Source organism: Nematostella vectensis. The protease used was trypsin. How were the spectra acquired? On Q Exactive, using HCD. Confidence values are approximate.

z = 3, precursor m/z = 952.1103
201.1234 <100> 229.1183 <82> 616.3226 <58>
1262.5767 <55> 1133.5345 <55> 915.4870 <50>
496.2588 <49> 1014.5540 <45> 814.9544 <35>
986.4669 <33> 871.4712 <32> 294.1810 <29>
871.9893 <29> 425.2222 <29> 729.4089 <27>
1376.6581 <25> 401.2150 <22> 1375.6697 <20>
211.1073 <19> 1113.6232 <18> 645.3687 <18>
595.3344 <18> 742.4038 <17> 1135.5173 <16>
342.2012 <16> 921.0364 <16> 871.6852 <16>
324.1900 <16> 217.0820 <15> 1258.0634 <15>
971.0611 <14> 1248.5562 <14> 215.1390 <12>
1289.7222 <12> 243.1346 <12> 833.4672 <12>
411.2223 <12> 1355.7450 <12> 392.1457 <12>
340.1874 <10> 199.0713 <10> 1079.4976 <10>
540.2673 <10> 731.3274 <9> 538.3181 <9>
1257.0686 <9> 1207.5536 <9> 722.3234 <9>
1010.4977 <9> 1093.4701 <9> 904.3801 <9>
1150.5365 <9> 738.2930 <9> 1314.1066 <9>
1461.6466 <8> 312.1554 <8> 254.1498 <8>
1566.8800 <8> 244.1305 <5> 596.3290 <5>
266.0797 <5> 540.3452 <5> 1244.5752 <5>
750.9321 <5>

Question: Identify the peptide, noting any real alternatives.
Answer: EVISEYDKDQNGTIEFDEFVAMFK - 99%

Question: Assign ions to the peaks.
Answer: 199.07 is int SE-H2O; 201.12 is a2; 211.11 is b2-H2O; 215.14 is int TI; 217.08 is int SE; 229.12 is b2; 243.13 is int IE; 244.13 is int DK; 294.18 is y2; 324.19 is b3-H2O; 342.20 is b3; 392.15 is int EFD; 411.22 is b4-H2O; 425.22 is y3; 496.26 is y4; 540.27 is b5-H2O; 595.33 is y5; 731.33 is b13-H2O(2+); 742.40 is y6; 986.47 is y8; 1079.50 is b9; 1133.53 is y9; 1207.55 is b10; 1244.58 is y10-H2O; 1248.56 is y21-NH3(2+); 1257.07 is y21(2+); 1262.58 is y10; 1375.67 is y11; 1461.65 is b13-H2O

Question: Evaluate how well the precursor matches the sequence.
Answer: Theory gives m/z 952.1091; the error is then +1.3 ppm.